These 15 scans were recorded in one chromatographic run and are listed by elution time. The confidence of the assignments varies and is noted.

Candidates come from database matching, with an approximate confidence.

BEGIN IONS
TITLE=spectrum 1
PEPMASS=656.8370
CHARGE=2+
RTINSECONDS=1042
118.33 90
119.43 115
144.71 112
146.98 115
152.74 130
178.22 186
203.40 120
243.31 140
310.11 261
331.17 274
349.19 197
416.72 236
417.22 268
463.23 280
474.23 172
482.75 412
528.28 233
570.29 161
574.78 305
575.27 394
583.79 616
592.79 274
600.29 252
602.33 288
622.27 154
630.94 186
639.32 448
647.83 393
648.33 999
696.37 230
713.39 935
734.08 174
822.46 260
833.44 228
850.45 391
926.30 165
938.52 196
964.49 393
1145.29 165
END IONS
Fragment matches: {"y(2)-H2O": 331.17, "y(2)": 349.19, "b(7)-H2O++": 416.72, "y(3)": 463.23, "b(8)-NH3++": 474.23, "b(8)++": 482.75, "b(4)": 528.28, "b(9)-H2O++": 574.78, "b(9)-NH3++": 575.27, "b(9)++": 583.79, "y(4)": 600.29, "precursor-H2O++": 647.83, "precursor-NH3++": 648.33, "b(6)-NH3": 696.37, "b(6)": 713.39, "a(7)": 822.46, "b(7)": 850.45, "b(8)": 964.49}
ID: RLEEGKHNW(+15.99)K
Estimated confidence: fairly high
Calculated mass: 1311.6684 Da
Matched intensity: 64%
Cleavages seen: 5 of 9
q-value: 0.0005

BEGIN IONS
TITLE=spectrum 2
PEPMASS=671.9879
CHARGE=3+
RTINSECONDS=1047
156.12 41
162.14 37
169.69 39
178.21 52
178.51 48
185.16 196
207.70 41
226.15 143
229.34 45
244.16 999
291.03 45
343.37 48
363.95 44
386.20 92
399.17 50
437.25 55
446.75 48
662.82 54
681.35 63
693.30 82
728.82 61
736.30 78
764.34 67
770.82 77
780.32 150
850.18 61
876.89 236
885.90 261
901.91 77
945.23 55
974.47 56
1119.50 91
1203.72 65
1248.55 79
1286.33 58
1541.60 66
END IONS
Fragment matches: {"a(2)": 185.16, "y(2)-H2O": 226.15, "y(2)": 244.16, "internal AAKD": 386.20, "b(4)": 437.25, "b(6)": 681.35, "b(12)++": 693.30, "b(13)++": 728.82, "b(14)++": 764.34, "b(16)-H2O++": 876.89, "b(16)++": 885.90, "b(10)": 1119.50, "b(11)": 1248.55}
ID: VISHE(+14.02)THGEDEHAAKDPK
Estimated confidence: very low

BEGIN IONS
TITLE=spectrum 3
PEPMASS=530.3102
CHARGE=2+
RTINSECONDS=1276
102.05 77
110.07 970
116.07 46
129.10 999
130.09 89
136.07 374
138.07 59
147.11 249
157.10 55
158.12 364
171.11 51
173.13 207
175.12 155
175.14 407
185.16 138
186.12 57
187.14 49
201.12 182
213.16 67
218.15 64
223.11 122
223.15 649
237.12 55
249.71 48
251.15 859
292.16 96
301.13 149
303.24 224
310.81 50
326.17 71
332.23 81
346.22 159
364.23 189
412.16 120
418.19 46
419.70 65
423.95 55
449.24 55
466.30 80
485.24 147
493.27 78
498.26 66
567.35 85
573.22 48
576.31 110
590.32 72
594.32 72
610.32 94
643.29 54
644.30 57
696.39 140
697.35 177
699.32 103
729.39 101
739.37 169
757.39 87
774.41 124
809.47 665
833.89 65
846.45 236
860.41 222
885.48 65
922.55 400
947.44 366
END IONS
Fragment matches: {"immonium E": 102.05, "immonium H": 110.07, "y(1)-H2O": 129.10, "y(1)-NH3": 130.09, "immonium Y": 136.07, "y(1)": 147.11, "a(2)": 223.15, "b(2)": 251.15, "y(2)": 303.24, "b(3)-H2O": 346.22, "b(3)": 364.23, "y(3)": 466.30, "b(4)": 493.27, "y(4)": 567.35, "b(5)-H2O": 576.31, "b(5)": 594.32, "y(5)": 696.39, "a(6)": 729.39, "b(6)-H2O": 739.37, "b(6)": 757.39, "y(6)": 809.47, "y(7)": 922.55}
ID: HLIETYK(+28.03)K
Estimated confidence: fairly high
Calculated mass: 1058.6124 Da
Matched intensity: 59%
Cleavages seen: 7 of 7
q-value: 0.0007

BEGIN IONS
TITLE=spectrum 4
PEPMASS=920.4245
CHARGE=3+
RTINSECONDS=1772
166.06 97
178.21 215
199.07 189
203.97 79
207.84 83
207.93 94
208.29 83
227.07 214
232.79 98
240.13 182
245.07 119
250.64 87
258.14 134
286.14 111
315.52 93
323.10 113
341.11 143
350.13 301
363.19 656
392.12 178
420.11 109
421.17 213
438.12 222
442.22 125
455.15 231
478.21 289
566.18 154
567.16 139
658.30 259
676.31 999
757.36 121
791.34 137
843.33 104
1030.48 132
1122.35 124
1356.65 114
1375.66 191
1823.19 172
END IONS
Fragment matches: {"b(2)-H2O": 227.07, "b(2)": 245.07, "y(2)-H2O": 258.14, "b(3)-H2O": 341.11, "internal ADY": 350.13, "y(3)": 363.19, "internal ADYA": 421.17, "internal KDPT": 442.22, "b(4)-H2O": 455.15, "y(4)": 478.21, "y(6)-H2O": 658.30, "y(6)": 676.31, "y(7)": 791.34, "y(12)": 1375.66}
ID: EDNNQADYAIIHNTLQKDPTN(+0.98)SEK
Estimated confidence: fairly high
Calculated mass: 2758.2682 Da
Matched intensity: 56%
Cleavages seen: 6 of 23
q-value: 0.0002

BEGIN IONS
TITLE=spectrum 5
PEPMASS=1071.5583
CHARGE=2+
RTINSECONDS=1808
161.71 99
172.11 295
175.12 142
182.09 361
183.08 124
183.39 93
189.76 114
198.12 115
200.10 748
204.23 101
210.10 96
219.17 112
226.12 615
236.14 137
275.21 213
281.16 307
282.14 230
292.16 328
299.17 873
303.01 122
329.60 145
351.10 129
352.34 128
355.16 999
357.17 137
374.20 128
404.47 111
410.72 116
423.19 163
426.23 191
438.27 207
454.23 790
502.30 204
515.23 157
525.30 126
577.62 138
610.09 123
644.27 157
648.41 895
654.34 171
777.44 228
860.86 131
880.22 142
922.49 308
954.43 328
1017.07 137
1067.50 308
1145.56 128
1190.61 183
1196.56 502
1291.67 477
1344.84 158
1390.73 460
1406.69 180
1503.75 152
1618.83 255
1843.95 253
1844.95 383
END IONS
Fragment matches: {"a(2)": 172.11, "b(2)-H2O": 182.09, "b(2)-NH3": 183.08, "internal PQ-CO": 198.12, "b(2)": 200.10, "internal PQ": 226.12, "y(2)": 275.21, "b(3)-H2O": 281.16, "b(3)-NH3": 282.14, "internal YK": 292.16, "b(3)": 299.17, "internal PQE": 355.16, "internal QEV": 357.17, "internal PLY": 374.20, "y(3)": 438.27, "internal VPQE": 454.23, "internal PLYK": 502.30, "internal TM(+31.99)HI": 515.23, "y(5)": 648.41, "internal PQEVVT": 654.34, "y(6)": 777.44, "y(15)++": 922.49, "y(9)": 1190.61, "y(10)": 1291.67, "y(11)": 1390.73, "y(13)": 1618.83, "y(15)": 1843.95, "y(15) isotope": 1844.95}
ID: QAVPQEVVTM(+31.99)HIEPLYKK
Estimated confidence: fairly high
Calculated mass: 2141.1191 Da
Matched intensity: 69%
Cleavages seen: 10 of 17
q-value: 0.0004

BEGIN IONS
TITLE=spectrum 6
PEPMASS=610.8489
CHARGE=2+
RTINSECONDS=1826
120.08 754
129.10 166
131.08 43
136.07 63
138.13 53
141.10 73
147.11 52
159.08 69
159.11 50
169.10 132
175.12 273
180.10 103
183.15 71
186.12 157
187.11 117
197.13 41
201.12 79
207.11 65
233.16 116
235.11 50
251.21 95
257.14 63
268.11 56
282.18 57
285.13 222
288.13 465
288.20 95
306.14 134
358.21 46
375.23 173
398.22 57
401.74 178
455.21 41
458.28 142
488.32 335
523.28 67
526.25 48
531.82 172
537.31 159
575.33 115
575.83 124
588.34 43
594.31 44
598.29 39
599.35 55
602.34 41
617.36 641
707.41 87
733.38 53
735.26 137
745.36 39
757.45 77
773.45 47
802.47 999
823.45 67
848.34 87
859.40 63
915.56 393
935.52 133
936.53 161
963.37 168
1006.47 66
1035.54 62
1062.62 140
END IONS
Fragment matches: {"immonium F": 120.08, "a(2)": 131.08, "b(2)": 159.08, "y(1)": 175.12, "internal IS": 201.12, "internal SF-CO": 207.11, "internal SF": 235.11, "b(3)-H2O": 288.13, "y(2)": 288.20, "b(3)": 306.14, "y(3)-NH3": 358.21, "y(3)": 375.23, "y(6)++": 401.74, "y(7)++": 458.28, "y(4)": 488.32, "y(8)++": 531.82, "y(9)++": 575.33, "y(9)++ isotope": 575.83, "y(5)-H2O": 599.35, "y(5)": 617.36, "b(6)": 733.38, "y(6)": 802.47, "y(7)": 915.56, "y(8)": 1062.62}
ID: ASFIK(+57.02)EISLR
Estimated confidence: medium

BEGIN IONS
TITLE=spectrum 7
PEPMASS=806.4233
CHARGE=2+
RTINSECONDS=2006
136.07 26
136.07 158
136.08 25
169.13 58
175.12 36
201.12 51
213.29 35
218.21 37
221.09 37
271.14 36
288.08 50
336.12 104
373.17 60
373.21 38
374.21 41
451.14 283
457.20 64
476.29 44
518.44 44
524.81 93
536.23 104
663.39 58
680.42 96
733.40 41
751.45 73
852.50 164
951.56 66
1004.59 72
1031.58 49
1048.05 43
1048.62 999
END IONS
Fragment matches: {"immonium Y": 136.07, "internal VT": 201.12, "b(2)": 221.09, "internal GDD": 288.08, "b(3)": 336.12, "b(4)": 451.14, "y(8)++": 476.29, "y(9)++": 524.81, "y(5)-NH3": 663.39, "y(5)": 680.42, "y(6)": 751.45, "y(7)": 852.50, "y(9)": 1048.62}
ID: YGDDIPVTAHNLIR(+28.03)
Estimated confidence: low

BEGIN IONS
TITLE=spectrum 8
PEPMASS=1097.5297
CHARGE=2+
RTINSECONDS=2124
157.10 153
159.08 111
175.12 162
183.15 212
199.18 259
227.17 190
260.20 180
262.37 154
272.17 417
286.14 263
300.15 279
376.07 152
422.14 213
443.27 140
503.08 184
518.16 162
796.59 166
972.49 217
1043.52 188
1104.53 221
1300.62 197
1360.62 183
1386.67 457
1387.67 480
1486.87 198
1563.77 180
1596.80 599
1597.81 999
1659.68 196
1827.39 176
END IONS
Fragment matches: {"b(2)": 157.10, "y(1)": 175.12, "y(2)": 272.17, "b(3)": 286.14, "y(8)": 972.49, "y(9)": 1043.52, "y(12)": 1386.67, "y(12) isotope": 1387.67, "y(14)": 1596.80, "y(14) isotope": 1597.81}
ID: GVEYM(+15.99)PISQQALQLC(+57.02)GEPR with an M+2 precursor
Estimated confidence: fairly high
Calculated mass: 2191.0402 Da
Matched intensity: 51%
Cleavages seen: 8 of 18
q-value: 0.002

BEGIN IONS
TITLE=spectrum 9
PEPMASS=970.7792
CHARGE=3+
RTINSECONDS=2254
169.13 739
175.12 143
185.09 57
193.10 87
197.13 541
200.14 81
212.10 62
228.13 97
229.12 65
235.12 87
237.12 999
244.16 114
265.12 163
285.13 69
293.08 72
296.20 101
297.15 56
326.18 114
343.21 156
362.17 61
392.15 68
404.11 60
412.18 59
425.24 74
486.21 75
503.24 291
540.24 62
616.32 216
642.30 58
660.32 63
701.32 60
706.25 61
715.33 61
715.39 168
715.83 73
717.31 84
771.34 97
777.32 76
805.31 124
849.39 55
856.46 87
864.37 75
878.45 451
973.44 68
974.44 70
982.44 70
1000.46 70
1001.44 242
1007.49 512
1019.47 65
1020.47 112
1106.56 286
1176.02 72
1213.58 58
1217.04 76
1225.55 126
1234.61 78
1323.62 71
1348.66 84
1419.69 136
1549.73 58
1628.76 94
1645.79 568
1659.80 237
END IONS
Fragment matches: {"internal PV-CO": 169.13, "y(1)": 175.12, "internal PV": 197.13, "internal QV-CO": 200.14, "internal QV": 228.13, "internal VE": 229.12, "internal HP": 235.12, "a(2)": 237.12, "b(2)": 265.12, "internal FH": 285.13, "internal EM(+31.99)": 293.08, "internal PVV": 296.20, "y(3)-NH3": 326.18, "y(3)": 343.21, "b(3)": 362.17, "internal VEM(+31.99)": 392.15, "internal PEAN": 412.18, "internal PVVE": 425.24, "y(4)-NH3": 486.21, "y(4)": 503.24, "internal PEANQ": 540.24, "y(5)": 616.32, "y(6)": 715.39, "internal PVVEM(+31.99)E": 717.31, "y(7)": 878.45, "y(8)": 1007.49, "y(9)": 1106.56, "y(19)++": 1176.02, "y(20)-NH3++": 1217.04, "y(20)++": 1225.55, "y(10)": 1234.61, "y(22)++": 1323.62, "y(11)": 1348.66, "y(12)": 1419.69, "y(14)-NH3": 1628.76, "y(14)": 1645.79}
ID: TYPVVEM(+31.99)EFHPEANQVEYVIC(+57.02)PAR
Estimated confidence: fairly high
Calculated mass: 2909.3364 Da
Matched intensity: 75%
Cleavages seen: 16 of 23
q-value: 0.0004

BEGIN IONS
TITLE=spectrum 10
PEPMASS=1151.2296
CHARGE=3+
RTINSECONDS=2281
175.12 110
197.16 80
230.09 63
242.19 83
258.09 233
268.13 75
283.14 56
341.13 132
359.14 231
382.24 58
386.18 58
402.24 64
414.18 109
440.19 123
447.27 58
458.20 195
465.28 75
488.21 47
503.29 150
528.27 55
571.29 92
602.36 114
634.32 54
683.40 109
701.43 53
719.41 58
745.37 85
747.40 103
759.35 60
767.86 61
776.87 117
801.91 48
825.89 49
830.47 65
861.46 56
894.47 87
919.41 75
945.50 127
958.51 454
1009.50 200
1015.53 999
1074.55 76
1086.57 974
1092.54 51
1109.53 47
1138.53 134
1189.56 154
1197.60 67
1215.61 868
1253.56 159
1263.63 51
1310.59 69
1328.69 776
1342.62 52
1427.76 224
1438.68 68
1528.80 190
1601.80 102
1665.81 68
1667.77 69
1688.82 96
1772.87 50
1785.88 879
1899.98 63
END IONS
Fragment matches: {"y(1)": 175.12, "internal PC(+57.02)-CO": 230.09, "b(2)": 242.19, "internal PC(+57.02)": 258.09, "internal PC(+57.02)T-H2O": 341.13, "internal PC(+57.02)T": 359.14, "b(4)-CH4SO": 382.24, "y(3)": 402.24, "internal GPC(+57.02)V": 414.18, "internal PC(+57.02)TV": 458.20, "y(4)": 503.29, "internal PC(+57.02)TVI": 571.29, "y(5)": 602.36, "b(6)": 634.32, "b(7)-CH4SO": 683.40, "y(6)": 701.43, "a(7)": 719.41, "b(7)": 747.40, "b(14)-H2O++": 767.86, "b(14)++": 776.87, "b(8)-CH4SO": 830.47, "y(7)": 861.46, "b(8)": 894.47, "b(9)-CH4SO": 945.50, "y(8)": 958.51, "b(9)": 1009.50, "y(9)": 1015.53, "b(10)-CH4SO": 1074.55, "y(10)": 1086.57, "b(20)-H2O++": 1109.53, "b(10)": 1138.53, "b(11)-CH4SO": 1189.56, "y(11)-H2O": 1197.60, "y(11)": 1215.61, "b(11)": 1253.56, "b(12)": 1310.59, "y(12)": 1328.69, "y(13)": 1427.76, "b(13)": 1438.68, "y(14)": 1528.80, "b(15)-CH4SO": 1601.80, "b(15)": 1665.81, "y(15)": 1688.82, "y(16)": 1785.88}
ID: KIGM(+15.99)TSIFDEN(+0.98)GKNIPC(+57.02)TVIEAGPC(+57.02)VVTQVR with an M+1 precursor
Estimated confidence: fairly high
Calculated mass: 3449.6993 Da
Matched intensity: 88%
Cleavages seen: 25 of 30

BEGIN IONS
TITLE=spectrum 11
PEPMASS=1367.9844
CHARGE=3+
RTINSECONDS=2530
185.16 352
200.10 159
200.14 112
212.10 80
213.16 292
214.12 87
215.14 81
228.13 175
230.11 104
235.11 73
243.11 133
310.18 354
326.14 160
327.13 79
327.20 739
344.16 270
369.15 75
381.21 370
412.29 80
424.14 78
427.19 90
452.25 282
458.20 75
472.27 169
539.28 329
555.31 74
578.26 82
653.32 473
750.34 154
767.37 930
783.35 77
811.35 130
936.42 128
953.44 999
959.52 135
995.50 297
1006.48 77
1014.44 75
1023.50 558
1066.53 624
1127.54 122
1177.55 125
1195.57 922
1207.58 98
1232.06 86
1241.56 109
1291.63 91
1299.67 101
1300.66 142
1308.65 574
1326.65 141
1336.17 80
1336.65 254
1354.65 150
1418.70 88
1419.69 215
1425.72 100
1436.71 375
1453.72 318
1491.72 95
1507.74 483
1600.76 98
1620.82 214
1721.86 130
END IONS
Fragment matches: {"a(2)": 185.16, "internal AQ": 200.10, "internal NL-CO": 200.14, "internal QT-H2O": 212.10, "b(2)": 213.16, "internal VN": 214.12, "internal TL": 215.14, "internal NL": 228.13, "internal QT": 230.11, "internal SF": 235.11, "internal NQ": 243.11, "y(2)": 310.18, "internal TNQ-H2O": 326.14, "b(3)": 327.20, "internal TNQ": 344.16, "y(3)": 381.21, "y(4)": 452.25, "y(5)": 539.28, "internal PSFVM(+15.99)": 578.26, "y(6)": 653.32, "y(7)-NH3": 750.34, "y(7)": 767.37, "y(8)-NH3": 936.42, "y(8)": 953.44, "a(10)": 995.50, "b(10)-NH3": 1006.48, "b(10)": 1023.50, "y(9)": 1066.53, "y(10)-H2O": 1177.55, "y(10)": 1195.57, "b(12)": 1207.58, "b(23)-NH3++": 1232.06, "y(11)-NH3": 1291.63, "y(11)": 1308.65, "a(13)": 1326.65, "b(13)-H2O": 1336.65, "b(13)": 1354.65, "y(12)-H2O": 1418.70, "y(12)-NH3": 1419.69, "a(14)": 1425.72, "y(12)": 1436.71, "b(14)": 1453.72, "y(13)": 1507.74, "b(15)": 1600.76, "y(14)": 1620.82, "y(15)": 1721.86}
ID: LVNLGC(+57.02)ATGHPSFVM(+15.99)SNSFTNQTLAQIELWNNSAAYK with an M+2 precursor
Estimated confidence: fairly high
Also possible: LVNLGC(+57.02)ATGHPSFVM(+15.99)SNSFTN(+0.98)QTLAQIELWNNSAAYK with an M+1 precursor, very low; LVNLGC(+57.02)ATGHPSFVM(+15.99)SN(+0.98)SFTNQTLAQIELWNNSAAYK with an M+1 precursor, very low
Calculated mass: 4098.9568 Da
Matched intensity: 88%
Cleavages seen: 21 of 36
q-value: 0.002

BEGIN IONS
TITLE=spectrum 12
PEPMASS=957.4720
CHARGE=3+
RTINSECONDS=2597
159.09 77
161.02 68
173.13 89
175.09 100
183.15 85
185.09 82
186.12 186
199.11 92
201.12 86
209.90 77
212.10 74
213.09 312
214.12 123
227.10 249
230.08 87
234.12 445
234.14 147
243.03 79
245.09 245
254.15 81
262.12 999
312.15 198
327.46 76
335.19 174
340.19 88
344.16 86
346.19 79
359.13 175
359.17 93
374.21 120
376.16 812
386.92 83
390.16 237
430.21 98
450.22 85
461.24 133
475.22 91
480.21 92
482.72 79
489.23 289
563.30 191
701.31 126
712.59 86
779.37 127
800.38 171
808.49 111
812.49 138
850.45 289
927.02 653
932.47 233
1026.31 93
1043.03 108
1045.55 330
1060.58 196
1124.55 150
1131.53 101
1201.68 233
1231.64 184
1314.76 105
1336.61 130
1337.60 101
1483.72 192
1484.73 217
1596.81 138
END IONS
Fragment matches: {"a(2)": 234.12, "y(2)": 234.14, "b(2)-NH3": 245.09, "b(2)": 262.12, "internal VPD": 312.15, "y(3)": 335.19, "b(3)-NH3": 359.13, "b(3)": 376.16, "internal PEY": 390.16, "y(4)": 450.22, "b(4)": 475.22, "internal VPEY": 489.23, "y(5)": 563.30, "internal PDVPEY": 701.31, "y(8)": 850.45, "y(19)++": 1043.03, "y(10)": 1060.58, "y(12)": 1231.64, "y(14)": 1483.72, "y(14) isotope": 1484.73, "y(15)": 1596.81}
ID: NFNVPDVPEYVIHN(+0.98)GNPISTVLDTSK
Estimated confidence: fairly high
Calculated mass: 2869.4134 Da
Matched intensity: 49%
Cleavages seen: 13 of 25
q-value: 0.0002

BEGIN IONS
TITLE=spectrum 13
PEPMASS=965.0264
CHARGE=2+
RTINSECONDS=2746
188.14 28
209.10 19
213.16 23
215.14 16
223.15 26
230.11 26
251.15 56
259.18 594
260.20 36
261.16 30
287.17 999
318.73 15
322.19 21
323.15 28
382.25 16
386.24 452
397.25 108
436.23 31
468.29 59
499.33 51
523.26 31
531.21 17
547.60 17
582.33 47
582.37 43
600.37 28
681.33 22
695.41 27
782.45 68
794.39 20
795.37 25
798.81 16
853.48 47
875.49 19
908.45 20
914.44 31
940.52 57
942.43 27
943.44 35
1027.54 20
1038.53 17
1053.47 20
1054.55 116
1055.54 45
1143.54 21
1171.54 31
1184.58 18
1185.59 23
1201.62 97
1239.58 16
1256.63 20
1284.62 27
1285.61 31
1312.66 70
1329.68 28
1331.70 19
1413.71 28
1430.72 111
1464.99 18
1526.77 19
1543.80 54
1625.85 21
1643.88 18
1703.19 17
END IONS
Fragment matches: {"internal AH": 209.10, "internal VL": 213.16, "internal LT": 215.14, "internal HI-CO": 223.15, "internal TQ": 230.11, "internal HI": 251.15, "a(2)": 259.18, "y(2)": 260.20, "b(2)": 287.17, "internal AHI": 322.19, "internal NAH": 323.15, "b(3)": 386.24, "y(3)": 397.25, "internal LNAH": 436.23, "y(4)": 468.29, "b(4)": 499.33, "y(5)": 582.33, "b(5)-H2O": 582.37, "b(5)": 600.37, "y(6)": 695.41, "y(7)": 782.45, "y(8)": 853.48, "b(7)": 875.49, "y(9)": 940.52, "y(10)": 1054.55, "y(11)-NH3": 1184.58, "y(11)-NH3 isotope": 1185.59, "y(11)": 1201.62, "y(12)-NH3": 1312.66, "y(12)": 1329.68, "y(13)-NH3": 1413.71, "y(13)": 1430.72, "y(14)-NH3": 1526.77, "y(14)": 1543.80, "y(15)-NH3": 1625.85}
ID: (+26.02)-IFVLTQFNSASLNAHIK
Estimated confidence: fairly high
Calculated mass: 1928.0520 Da
Matched intensity: 84%
Cleavages seen: 14 of 16
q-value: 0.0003

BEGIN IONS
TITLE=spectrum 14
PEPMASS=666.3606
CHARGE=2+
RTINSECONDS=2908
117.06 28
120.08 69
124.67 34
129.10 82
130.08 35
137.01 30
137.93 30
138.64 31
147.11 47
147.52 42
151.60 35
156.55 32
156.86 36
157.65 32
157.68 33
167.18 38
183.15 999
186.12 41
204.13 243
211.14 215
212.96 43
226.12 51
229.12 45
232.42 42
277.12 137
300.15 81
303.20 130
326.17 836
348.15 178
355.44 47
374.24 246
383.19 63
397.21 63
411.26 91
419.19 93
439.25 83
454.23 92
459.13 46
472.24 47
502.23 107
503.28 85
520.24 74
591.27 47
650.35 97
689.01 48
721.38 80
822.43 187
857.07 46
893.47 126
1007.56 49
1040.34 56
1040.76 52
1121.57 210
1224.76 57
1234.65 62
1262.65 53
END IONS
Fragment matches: {"immonium F": 120.08, "y(1)-H2O": 129.10, "y(1)-NH3": 130.08, "y(1)": 147.11, "a(2)": 183.15, "y(2)-H2O": 186.12, "y(2)": 204.13, "b(2)": 211.14, "internal ID": 229.12, "internal FE": 277.12, "internal DLA": 300.15, "y(3)": 303.20, "b(3)": 326.17, "internal AFE": 348.15, "y(4)": 374.24, "a(4)": 411.26, "internal AFEA": 419.19, "b(4)": 439.25, "y(5)": 503.28, "y(6)": 650.35, "y(7)": 721.38, "y(8)": 822.43, "y(9)": 893.47, "y(11)": 1121.57, "y(12)": 1234.65}
ID: PIDLATAFEAVGK
Estimated confidence: high
Calculated mass: 1330.7133 Da
Matched intensity: 75%
Cleavages seen: 12 of 12
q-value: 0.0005

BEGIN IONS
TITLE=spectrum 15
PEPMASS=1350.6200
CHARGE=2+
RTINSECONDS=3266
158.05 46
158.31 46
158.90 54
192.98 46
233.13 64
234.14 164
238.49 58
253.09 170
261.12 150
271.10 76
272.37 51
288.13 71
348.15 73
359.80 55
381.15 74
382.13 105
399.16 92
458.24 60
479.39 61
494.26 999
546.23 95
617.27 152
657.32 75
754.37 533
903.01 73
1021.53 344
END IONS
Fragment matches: {"internal PY-CO": 233.13, "y(2)": 234.14, "b(2)-H2O": 253.09, "internal PY": 261.12, "b(2)": 271.10, "internal PYS": 348.15, "b(3)-H2O": 381.15, "b(3)-NH3": 382.13, "b(3)": 399.16, "y(4)": 494.26, "b(4)": 546.23, "b(5)": 617.27, "y(5)": 657.32, "y(6)": 754.37, "y(9)": 1021.53}
ID: (+42.01)-NNQFALDWFSNNWPGIPYPYSK
Estimated confidence: very low

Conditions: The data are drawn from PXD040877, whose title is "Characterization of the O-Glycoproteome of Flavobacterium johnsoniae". Material from Flavobacterium johnsoniae UW101 was analysed. The sample: strain: UW101; material: soluble fraction; extract: SDS-PAGE gel bands, trypsin digest. The enzyme used for digestion was trypsin. What were the spectra measured on? Orbitrap Fusion Lumos.